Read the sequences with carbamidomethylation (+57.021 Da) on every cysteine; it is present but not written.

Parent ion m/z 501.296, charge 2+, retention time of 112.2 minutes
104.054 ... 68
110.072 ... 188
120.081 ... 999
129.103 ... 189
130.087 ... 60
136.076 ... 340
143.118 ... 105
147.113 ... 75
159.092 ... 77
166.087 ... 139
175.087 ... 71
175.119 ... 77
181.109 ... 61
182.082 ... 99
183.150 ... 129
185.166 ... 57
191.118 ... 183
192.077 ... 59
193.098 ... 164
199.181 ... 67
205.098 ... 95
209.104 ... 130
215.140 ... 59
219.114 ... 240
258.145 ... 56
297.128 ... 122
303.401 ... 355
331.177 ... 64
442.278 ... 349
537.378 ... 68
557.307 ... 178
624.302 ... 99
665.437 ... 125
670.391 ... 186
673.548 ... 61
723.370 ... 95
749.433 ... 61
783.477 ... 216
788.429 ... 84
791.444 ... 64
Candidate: FALLDVRPA
Match confidence: 0.99
Explained intensity: 40% | Cleavages seen: 4 of 8 | Protein match: Holocytochrome c-type synthase (Cchl, Q9VD55) | Observed mass: 1000.577 Da
Assigned peaks:
120.08 F immonium
191.12 a2
219.11 b2
442.28 y4
557.31 y5
670.39 y6
783.48 y7

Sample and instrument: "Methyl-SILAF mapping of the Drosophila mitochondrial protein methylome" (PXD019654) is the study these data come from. Origin (species): Drosophila melanogaster. The enzyme used for digestion was trypsin. Ion dissociation was performed by HCD.